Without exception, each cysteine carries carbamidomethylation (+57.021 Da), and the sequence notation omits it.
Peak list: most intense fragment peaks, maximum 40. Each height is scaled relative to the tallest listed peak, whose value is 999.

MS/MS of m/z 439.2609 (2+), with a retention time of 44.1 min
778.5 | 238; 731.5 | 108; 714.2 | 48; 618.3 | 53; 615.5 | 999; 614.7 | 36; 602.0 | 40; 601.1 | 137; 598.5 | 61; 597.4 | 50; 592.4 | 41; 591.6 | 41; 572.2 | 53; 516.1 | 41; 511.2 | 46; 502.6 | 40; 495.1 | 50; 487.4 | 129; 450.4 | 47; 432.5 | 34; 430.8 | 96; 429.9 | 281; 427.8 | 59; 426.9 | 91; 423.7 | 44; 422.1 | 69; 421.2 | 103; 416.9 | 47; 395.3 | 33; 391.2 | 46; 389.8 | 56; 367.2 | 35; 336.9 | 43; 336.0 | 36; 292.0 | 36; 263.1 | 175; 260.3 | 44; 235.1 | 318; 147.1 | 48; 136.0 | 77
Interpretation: VYQNIIK (prob. 95%)
PTMs: none
Monoisotopic mass: 876.5069 Da
Error: +0.4 ppm
Explained intensity: 60%
Source protein: Uncharacterized protein (NWMN_2584, A0A0H3KAS3)
Position in protein: 222-228
Taxon: Staphylococcus aureus
Observed mass: 876.507 Da
Peak identities:
778.5 | 238 "y6"; 731.5 | 108 "b6"; 714.2 | 48 "?"; 618.3 | 53 "b5"; 615.5 | 999 "y5"; 614.7 | 36 "?"; 602.0 | 40 "?"; 601.1 | 137 "?"; 598.5 | 61 "y5-NH3"; 597.4 | 50 "y5-H2O"; 592.4 | 41 "?"; 591.6 | 41 "?"; 572.2 | 53 "?"; 516.1 | 41 "?"; 511.2 | 46 "?"; 502.6 | 40 "?"; 495.1 | 50 "?"; 487.4 | 129 "y4"; 450.4 | 47 "?"; 432.5 | 34 "?"; 430.8 | 96 "?"; 429.9 | 281 "?"; 427.8 | 59 "?"; 426.9 | 91 "?"; 423.7 | 44 "?"; 422.1 | 69 "?"; 421.2 | 103 "?"; 416.9 | 47 "?"; 395.3 | 33 "?"; 391.2 | 46 "b3"; 389.8 | 56 "y6(2+)"; 367.2 | 35 "?"; 336.9 | 43 "?"; 336.0 | 36 "?"; 292.0 | 36 "?"; 263.1 | 175 "b2"; 260.3 | 44 "y2"; 235.1 | 318 "a2"; 147.1 | 48 "y1"; 136.0 | 77 "imm. Y"

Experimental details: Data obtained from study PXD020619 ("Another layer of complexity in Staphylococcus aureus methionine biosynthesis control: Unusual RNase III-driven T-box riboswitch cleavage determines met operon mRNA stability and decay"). The analysed material came from Staphylococcus aureus subsp. aureus str. Newman. Proteolysis: trypsin. Fragment ions were generated by CID. The fragment scans are low resolution (about ±0.5 m/z).